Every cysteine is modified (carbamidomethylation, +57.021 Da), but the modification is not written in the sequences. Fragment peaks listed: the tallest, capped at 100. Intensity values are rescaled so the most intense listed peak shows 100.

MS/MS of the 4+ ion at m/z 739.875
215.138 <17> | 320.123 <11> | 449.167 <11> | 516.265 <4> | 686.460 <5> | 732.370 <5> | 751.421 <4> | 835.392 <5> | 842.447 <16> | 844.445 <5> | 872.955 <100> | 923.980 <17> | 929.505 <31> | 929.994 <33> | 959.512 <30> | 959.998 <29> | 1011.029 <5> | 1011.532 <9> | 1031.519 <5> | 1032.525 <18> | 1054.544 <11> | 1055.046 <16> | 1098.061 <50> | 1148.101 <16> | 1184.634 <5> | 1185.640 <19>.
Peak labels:
| m/z | ion |
|---|---|
| 686.460 | y6 |
| 844.445 | y15 2+ |
| 872.955 | y16 2+ |
| 929.505 | y17 2+ |
| 1011.029 | y18 2+ |
| 1054.544 | y19 2+ |
| 1098.061 | y20 2+ |
| 732.370 | y20 3+ |
| 215.138 | b2 |
| 320.123 | int. N[Deamidated]GF |
| 449.167 | int. N[Deamidated]GFE |
| 1011.532 | y18 2+ isotope |
| 1055.046 | y19 2+ isotope |
Sequence: LTN[Deamidated]GFEVSSYIGGEGHNLQEHSVVLIR
Confidence: 40%
Precursor neutral mass: 2955.471 Da

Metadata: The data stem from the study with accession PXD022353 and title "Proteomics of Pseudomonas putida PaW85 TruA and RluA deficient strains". The origin of the sample is Pseudomonas putida KT2440. The protein sample was treated with trypsin for digestion. Acquisition instrument: LTQ Orbitrap XL.